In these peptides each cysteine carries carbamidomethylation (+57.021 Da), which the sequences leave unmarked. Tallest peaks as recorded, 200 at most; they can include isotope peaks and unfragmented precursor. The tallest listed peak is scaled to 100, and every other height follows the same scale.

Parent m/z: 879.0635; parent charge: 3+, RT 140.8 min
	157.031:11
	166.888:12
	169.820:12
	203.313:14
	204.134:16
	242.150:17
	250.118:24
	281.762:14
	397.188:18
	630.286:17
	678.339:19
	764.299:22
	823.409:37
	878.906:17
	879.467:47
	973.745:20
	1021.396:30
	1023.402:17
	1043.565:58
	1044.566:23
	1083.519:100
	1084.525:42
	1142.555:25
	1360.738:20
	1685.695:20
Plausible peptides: {"DMQEM[Oxidation]LQEPSFSLPYWNFATGK": 0.35, "DM[Oxidation]QEMLQEPSFSLPYWNFATGK": 0.25}
Observed mass: 2634.169 Da
Explained peaks (top candidate): 1083.519: y(9) | 1084.525: y(9) M+1 | 823.409: y(7) | 1021.396: b(8) | 764.299: b(6) | 204.134: y(2)

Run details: The sample analysed here came from Homo sapiens. Recorded for this sample: material: retinal pigment epithelium, organelle-enriched fraction; clinical group: no AMD (Minnesota Grading System stage 1). The proteins were cleaved with trypsin. Instrument: Orbitrap Fusion Lumos.